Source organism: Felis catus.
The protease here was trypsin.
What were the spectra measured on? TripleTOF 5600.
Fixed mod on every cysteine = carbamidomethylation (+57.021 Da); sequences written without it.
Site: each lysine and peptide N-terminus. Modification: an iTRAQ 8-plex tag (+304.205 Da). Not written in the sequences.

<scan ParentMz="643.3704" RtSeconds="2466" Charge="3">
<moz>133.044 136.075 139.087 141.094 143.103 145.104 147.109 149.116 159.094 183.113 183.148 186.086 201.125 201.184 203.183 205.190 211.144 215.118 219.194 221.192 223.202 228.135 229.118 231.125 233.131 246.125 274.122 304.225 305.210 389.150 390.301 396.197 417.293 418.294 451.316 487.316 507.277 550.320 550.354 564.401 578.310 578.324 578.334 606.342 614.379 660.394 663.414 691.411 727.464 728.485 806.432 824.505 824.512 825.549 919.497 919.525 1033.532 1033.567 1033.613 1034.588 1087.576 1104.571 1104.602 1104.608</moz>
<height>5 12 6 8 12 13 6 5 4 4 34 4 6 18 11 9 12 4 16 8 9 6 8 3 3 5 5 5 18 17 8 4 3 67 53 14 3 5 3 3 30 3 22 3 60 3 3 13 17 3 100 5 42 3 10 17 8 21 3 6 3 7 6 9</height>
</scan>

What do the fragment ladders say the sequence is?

Given a precursor m/z of 643.3704 and a charge of 3+, the neutral mass equals 1927.089 Da.

Take water plus a proton (19.018) as the start and read the y series from the C-terminus:
y1 451.316: +432.298 = K(+304.21)
y2 614.379: +163.063 = Y
y3 727.464: +113.085 = L/I
y4 824.512: +97.048 = P
From the last y ion to the intact peptide (MH+): 1103.58 = an unresolved gap

In the b series, reading runs from the N-terminus and begins at a proton (1.007):
b1 418.294: +417.287 = L/I with the terminal +304.21
b2 578.324: +160.030 = C(+57.02)
b3 691.411: +113.087 = L/I
b4 806.432: +115.021 = D
b5 919.525: +113.093 = L/I
b6 1033.567: +114.042 = N
b7 1104.602: +71.035 = A

The matched sequence, ICLDLNAPLYK, has a theoretical mass of 1927.106 Da. Note that the steps do not separate L from I.

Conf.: very strong
Fragment matches: 451.316 is y1, 614.379 is y2, 727.464 is y3, 824.512 is y4, 418.294 is b1, 578.324 is b2, 691.411 is b3, 806.432 is b4, 919.525 is b5, 1033.567 is b6, 1104.602 is b7, 1087.576 is b7-NH3, 390.301 is a1, 663.414 is a3, 183.148 is int(PL-CO), 186.086 is int(NA), 211.144 is int(PL), 228.135 is int(LN), 229.118 is int(LD), 246.125 is int(CL-CO), 274.122 is int(CL), 389.150 is int(CLD), 133.044 is C(cam) immonium, 136.075 is Y immonium, 305.210 is intact tag